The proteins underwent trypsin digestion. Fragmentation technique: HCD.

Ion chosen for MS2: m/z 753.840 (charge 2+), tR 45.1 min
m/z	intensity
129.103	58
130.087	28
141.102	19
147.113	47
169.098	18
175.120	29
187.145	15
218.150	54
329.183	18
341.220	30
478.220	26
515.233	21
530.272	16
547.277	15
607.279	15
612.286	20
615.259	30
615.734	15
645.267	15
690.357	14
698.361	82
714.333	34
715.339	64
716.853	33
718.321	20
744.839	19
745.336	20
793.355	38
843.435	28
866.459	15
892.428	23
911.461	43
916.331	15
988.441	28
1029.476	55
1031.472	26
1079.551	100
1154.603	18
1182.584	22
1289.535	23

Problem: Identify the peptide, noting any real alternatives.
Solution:
1) APDGHHVWEMEAK, 0.99

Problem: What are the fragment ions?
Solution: 129.103 y1-H2O, 1029.476 y8, 218.150 y2, 147.113 y1, 793.355 y6, 714.333 b7, 615.259 b6, 130.087 y1-NH3, 892.428 y7, 1289.535 b11, 515.233 b9 2+, 612.286 y10 2+, 745.336 precursor-NH3 2+, 718.321 y12 2+, 744.839 precursor-H2O 2+, 141.102 a2, 329.183 y3-H2O, 169.098 b2, 645.267 b11 2+, 607.279 y5

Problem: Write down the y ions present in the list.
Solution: y1, y2, y5, y6, y7, y8, y10 and y12.